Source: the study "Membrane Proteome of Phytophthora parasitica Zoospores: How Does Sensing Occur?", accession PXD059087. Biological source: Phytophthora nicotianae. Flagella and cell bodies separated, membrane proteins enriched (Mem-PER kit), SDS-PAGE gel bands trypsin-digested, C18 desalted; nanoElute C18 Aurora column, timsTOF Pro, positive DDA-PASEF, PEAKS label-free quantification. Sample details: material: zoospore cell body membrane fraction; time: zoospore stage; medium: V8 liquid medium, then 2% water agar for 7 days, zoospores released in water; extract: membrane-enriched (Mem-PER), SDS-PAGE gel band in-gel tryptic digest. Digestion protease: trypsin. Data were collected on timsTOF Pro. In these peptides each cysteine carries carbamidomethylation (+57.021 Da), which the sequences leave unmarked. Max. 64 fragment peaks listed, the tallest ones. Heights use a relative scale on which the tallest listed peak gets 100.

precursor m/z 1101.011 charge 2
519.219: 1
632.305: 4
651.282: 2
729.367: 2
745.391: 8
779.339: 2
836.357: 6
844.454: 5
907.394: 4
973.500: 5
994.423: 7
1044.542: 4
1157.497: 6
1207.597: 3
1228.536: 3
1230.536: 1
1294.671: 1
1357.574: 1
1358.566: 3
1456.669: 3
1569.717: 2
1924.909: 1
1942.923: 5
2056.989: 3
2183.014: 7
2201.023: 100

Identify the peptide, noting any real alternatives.
#1 GSNPYLIVEAYSAGQSCAADK - almost certain, 99%

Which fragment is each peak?
* 651.282 = y6
* 779.339 = y7
* 836.357 = y8
* 907.394 = y9
* 994.423 = y10
* 1157.497 = y11
* 1228.536 = y12
* 1357.574 = y13
* 1569.717 = y15
* 1942.923 = y18
* 2056.989 = y19
* 519.219 = b5
* 632.305 = b6
* 745.391 = b7
* 844.454 = b8
* 973.500 = b9
* 1044.542 = b10
* 1207.597 = b11
* 1924.909 = y18-H2O
* 2201.023 = p

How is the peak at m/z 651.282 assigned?
m/z 651.282 is due to y6, that is, the last 6 residues (SCAADK), charge 1+.

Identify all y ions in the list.
y6, y7, y8, y9, y10, y11, y12, y13, y15, y18 and y19.